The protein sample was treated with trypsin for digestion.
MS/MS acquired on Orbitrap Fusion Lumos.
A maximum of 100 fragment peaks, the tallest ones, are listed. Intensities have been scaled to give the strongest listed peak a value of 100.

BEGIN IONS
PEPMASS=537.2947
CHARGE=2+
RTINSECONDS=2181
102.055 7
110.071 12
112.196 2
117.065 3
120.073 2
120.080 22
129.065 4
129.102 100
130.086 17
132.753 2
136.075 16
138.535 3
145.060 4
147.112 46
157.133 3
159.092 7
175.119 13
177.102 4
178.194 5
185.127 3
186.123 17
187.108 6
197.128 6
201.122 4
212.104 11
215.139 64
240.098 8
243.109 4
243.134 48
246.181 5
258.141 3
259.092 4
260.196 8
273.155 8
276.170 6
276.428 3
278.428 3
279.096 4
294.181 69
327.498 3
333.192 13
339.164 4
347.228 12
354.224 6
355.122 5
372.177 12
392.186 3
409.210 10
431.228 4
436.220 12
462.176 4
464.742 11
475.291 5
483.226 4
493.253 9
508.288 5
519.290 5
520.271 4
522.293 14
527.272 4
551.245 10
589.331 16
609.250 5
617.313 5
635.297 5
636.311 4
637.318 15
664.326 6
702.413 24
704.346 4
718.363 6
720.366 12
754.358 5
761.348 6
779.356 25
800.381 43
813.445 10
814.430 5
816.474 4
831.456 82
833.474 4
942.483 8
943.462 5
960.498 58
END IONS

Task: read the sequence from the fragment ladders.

Neutral precursor mass: 1072.575 Da, from m/z 537.2947 at charge 2+.

The y ions, taken from the C-terminus, build up from water plus a proton (19.018):
y1 147.112: +128.094 = K
y2 260.196: +113.084 = L/I
y3 347.228: +87.032 = S
y4 475.291: +128.063 = Q
y5 589.331: +114.040 = N
y6 702.413: +113.082 = L/I
y7 831.456: +129.043 = E
y8 960.498: +129.042 = E
From: last y ion; to: whole peptide (MH+); difference: 113.08 = L/I

b series, N-terminal residue first, counted from a proton (1.007):
b2 243.134: +242.127 = perhaps E + L/I, or K + N (order unknown)
b3 372.177: +129.043 = E

Peptide: IEELNQSLK | calculated mass: 1072.576 Da. The steps do not tell L from I, so the letters chosen there are not shown by the ladders.

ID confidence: very strong, 99%
Peaks accounted for:
  102.055 imm(E)
  129.102 y1-H2O
  130.086 y1-NH3
  147.112 y1
  215.139 a2
  243.134 b2
  260.196 y2
  347.228 y3
  372.177 b3
  475.291 y4
  589.331 y5
  702.413 y6
  813.445 y7-H2O
  814.430 y7-NH3
  831.456 y7
  942.483 y8-H2O
  960.498 y8
Probable second peptide in the scan: SGKYDLDFK, charge 2, m/z 536.77; its peaks: b2 145.060, b3 273.155, y2 294.181, y3 409.210, b4 436.220, y4 522.293, b5 551.245, y5 637.318, b6 664.326, b7 779.356, y6 800.381